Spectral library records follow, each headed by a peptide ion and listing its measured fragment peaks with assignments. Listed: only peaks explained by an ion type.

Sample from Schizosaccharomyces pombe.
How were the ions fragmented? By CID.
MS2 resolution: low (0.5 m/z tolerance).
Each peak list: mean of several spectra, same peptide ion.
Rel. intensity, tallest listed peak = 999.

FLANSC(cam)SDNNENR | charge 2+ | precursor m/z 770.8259
261.3: 153 b2
289.2: 223 y2
418.2: 195 y3
532.4: 436 y4
605.5: 191 y10^2
632.0: 774 y11-18^2
640.8: 732 y11^2
697.5: 260 y12^2
761.4: 999 y6
848.4: 769 y7
849.3: 235 y7+i
895.3: 330 b8
992.3: 159 b9-17
1008.4: 962 y8
1095.5: 501 y9
1209.5: 844 y10
1210.6: 181 y10+i
1280.5: 588 y11
1281.3: 335 y11+i
Confidence: 0.99

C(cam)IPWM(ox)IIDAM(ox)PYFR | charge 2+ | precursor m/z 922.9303
582.3: 220 y4
583.3: 32 y4+i
729.4: 71 y5
786.6: 999 y12^2
800.3: 106 y6
1028.4: 163 y8
1029.3: 31 y8+i
1045.5: 34 b8
1116.6: 30 b9
1141.5: 102 y9
1263.5: 101 b10
1264.7: 41 b10+i
1288.6: 45 y10
1571.5: 135 y12
Confidence: 0.99

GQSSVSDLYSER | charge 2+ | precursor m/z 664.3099
391.2: 273 y3
441.2: 123 b5-18
459.2: 81 b5
528.5: 61 y9^2
554.3: 236 y4
562.8: 62 y10-18^2
571.7: 65 y10^2
643.2: 68 b7-18
655.5: 999 precursor-18^2
756.5: 72 b8-18
774.4: 53 b8
782.4: 224 y6
783.5: 75 y6+i
869.4: 817 y7
870.4: 205 y7+i
919.4: 95 b9-18
937.4: 102 b9
938.3: 70 b9+i
968.5: 165 y8
969.6: 66 y8+i
1055.5: 233 y9
1056.6: 74 y9+i
1142.5: 337 y10
1143.6: 107 y10+i
Confidence: 0.99

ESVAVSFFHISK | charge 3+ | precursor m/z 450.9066
234.1: 87 y2
298.0: 171 b3-18
347.3: 83 y3
379.0: 230 y10^3
389.7: 623 y6^2
424.5: 130 y7-18^2
482.9: 999 y8^2
518.4: 762 y9^2
567.8: 94 y10^2
631.3: 881 y5
632.2: 310 y5+i
778.5: 69 y6
Confidence: 0.99